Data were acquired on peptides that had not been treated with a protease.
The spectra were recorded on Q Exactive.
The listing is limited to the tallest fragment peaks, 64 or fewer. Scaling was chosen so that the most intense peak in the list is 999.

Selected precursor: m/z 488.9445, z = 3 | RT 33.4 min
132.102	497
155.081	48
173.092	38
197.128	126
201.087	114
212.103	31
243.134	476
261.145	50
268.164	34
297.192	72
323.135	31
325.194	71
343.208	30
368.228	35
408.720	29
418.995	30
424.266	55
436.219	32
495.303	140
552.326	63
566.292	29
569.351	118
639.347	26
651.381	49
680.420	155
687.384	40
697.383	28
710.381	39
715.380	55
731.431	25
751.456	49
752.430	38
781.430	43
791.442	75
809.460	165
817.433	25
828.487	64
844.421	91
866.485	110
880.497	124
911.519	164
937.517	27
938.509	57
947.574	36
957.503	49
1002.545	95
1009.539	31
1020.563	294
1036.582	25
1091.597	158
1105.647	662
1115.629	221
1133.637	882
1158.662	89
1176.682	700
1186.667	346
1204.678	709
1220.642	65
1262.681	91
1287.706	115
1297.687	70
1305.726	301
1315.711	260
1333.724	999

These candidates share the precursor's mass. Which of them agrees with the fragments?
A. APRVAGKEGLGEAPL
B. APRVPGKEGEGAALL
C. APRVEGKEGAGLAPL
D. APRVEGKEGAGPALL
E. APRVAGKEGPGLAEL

Option E.

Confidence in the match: 99%
Fragment matches: y1 (132.102), y2 (261.145), b3 (325.194), b4 (424.266), b5 (495.303), b6 (552.326), b7 (680.420), b8 (809.460), b9 (866.485), b11 (1020.563), b12 (1133.637), b13 (1204.678), b14 (1333.724), y2-H2O (243.134), b8-H2O (791.442), b11-H2O (1002.545), b12-H2O (1115.629), b13-H2O (1186.667), b14-H2O (1315.711), a12 (1105.647), a13 (1176.682), a14 (1305.726), GP internal (155.081), AE-CO internal (173.092), AE internal (201.087), GPG internal (212.103), PGL internal (268.164)